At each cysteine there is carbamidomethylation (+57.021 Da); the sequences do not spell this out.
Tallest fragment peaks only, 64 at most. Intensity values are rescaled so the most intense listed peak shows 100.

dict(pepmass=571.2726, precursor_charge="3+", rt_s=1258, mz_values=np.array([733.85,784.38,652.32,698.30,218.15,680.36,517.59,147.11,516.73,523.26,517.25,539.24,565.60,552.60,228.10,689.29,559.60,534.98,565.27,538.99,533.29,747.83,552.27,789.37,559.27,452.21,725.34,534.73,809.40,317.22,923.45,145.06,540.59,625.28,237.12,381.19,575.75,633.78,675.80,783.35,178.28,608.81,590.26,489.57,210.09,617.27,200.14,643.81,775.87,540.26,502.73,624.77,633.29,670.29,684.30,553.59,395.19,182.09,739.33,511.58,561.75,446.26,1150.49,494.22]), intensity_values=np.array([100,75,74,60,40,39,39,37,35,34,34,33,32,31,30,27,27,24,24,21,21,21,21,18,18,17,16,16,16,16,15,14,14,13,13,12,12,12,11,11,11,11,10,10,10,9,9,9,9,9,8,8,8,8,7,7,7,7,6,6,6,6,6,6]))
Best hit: GSTYSRHNEFSEVAK
Conf.: secure, 99%
Alternatives: nothing close
Precursor error: -0.1 ppm; Explained intensity: 69%; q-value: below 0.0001; From protein: F-box only protein 5 (FBXO5, Q9UKT4); Residues: 353-367; Taxon: Homo sapiens; Measured neutral mass: 1710.796 Da
Annotated peaks:
y1: 147.11
y2: 218.15
y3: 317.22
y4: 446.26
y5: 533.29
y6: 680.36
y7: 809.40
y8: 923.45
y10^2: 608.81
y11^2: 652.32
y12^2: 733.85
y12^3: 489.57
y13^2: 784.38
y13^3: 523.26
y14^3: 552.27
b2: 145.06
b7: 789.37
b7^2: 395.19
b8^2: 452.21
b9^2: 516.73
b10^2: 590.26
b11^2: 633.78
b12^2: 698.30
b13^2: 747.83
b14^2: 783.35
y2-H2O: 200.14
y11-NH3^2: 643.81
y12-NH3^2: 725.34
y13-NH3^2: 775.87
b3-H2O: 228.10
b11-H2O^2: 624.77
b12-H2O^2: 689.29
precursor-H2O^3: 565.27
precursor-NH3^3: 565.60
y14^3 iso1: 552.60

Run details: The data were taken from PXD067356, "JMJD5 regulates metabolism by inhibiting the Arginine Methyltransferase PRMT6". Species in the dataset: Homo sapiens and Mus musculus. Conditions of this sample: genotype: JMJD5 catalytically dead mutant. Peptides were generated by digestion with trypsin. Fragment spectra were generated by HCD and measured on Orbitrap Fusion Lumos.